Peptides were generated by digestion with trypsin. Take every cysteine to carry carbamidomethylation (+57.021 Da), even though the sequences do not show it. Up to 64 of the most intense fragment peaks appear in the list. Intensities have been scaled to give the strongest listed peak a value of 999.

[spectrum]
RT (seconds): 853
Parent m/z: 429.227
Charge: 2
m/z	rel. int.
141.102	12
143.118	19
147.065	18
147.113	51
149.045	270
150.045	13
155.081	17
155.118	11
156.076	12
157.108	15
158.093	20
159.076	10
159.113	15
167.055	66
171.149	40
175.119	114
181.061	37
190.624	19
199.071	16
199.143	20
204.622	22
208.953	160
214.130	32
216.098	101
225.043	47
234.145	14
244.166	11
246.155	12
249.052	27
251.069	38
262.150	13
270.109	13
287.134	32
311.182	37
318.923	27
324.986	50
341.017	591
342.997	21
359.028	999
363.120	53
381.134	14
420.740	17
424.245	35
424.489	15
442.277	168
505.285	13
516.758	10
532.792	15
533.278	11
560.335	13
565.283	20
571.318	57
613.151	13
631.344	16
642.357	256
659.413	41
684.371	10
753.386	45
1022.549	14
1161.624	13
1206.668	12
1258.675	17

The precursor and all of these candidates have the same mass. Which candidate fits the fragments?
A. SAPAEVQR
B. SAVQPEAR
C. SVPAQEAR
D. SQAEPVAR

D; SQAEPVAR. Ion types: b and y; matched: 2 for A, 3 for B, 2 for C and 7 for D.

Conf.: very high, 98%
Labelled peaks:
157.108 y1-H2O
158.093 y1-NH3
175.119 y1
199.071 b2-NH3
216.098 b2
246.155 y2
270.109 b3-NH3
287.134 b3
442.277 y4
571.318 y5
642.357 y6
753.386 y7-NH3